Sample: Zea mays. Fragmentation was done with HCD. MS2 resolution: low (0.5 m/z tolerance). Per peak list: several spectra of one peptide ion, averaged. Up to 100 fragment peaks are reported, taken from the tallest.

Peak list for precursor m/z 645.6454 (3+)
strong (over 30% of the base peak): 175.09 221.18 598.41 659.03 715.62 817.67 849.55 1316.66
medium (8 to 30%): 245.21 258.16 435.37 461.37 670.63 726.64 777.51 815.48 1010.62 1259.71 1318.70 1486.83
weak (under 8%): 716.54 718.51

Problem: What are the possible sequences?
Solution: ISTFGLGSYC(+57.02)NHYFLR (0.99)

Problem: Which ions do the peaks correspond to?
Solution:
m/z 175.09: y1+
m/z 435.37: y3+
m/z 598.41: y4+
m/z 659.03: y10++
m/z 715.62: y11++
m/z 718.51: y5-NH3+
m/z 815.48: b14-H2O++
m/z 817.67: y13++
m/z 849.55: y6+
m/z 1259.71: y9+
m/z 1316.66: y10+
m/z 1486.83: y12+

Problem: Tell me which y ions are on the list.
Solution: y1, y3, y4, y6, y9, y10, y11, y12 and y13.